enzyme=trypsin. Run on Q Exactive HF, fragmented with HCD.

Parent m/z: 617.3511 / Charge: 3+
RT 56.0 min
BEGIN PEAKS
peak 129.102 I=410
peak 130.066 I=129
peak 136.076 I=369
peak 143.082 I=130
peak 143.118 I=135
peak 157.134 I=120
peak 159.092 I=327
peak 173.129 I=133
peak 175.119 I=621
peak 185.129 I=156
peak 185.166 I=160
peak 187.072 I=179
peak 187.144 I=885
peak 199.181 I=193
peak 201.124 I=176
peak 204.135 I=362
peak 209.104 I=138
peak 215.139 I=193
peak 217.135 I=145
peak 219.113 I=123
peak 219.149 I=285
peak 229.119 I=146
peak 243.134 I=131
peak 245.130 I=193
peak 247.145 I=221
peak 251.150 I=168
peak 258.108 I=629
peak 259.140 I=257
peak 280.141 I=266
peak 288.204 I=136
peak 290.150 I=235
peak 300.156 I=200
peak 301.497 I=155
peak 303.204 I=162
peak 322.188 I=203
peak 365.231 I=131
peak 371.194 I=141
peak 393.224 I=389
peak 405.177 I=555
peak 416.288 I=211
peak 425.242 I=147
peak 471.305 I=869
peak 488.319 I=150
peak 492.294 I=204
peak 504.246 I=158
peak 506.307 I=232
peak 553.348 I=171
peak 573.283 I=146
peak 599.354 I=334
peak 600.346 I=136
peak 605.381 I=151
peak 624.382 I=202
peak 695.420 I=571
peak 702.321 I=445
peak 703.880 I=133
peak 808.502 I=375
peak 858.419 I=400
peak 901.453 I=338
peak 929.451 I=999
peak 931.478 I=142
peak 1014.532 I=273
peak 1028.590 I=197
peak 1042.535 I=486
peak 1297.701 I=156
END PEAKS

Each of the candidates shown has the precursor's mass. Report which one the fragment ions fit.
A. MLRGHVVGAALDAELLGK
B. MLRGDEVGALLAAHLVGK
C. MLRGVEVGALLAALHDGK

B, peptide MLRGDEVGALLAAHLVGK.

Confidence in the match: 0.99
Peaks accounted for:
y1-H2O	129.102
b3²⁺	201.124
y2	204.135
a2	217.135
b2	245.130
int(AAH)	280.141
y3	303.204
int(AHL)	322.188
int(LAAH)	393.224
y4	416.288
y5	553.348
b5	573.283
y6	624.382
y7	695.420
b6	702.321
y8	808.502
b8	858.419
a9	901.453
b9	929.451
b10	1042.535
b13	1297.701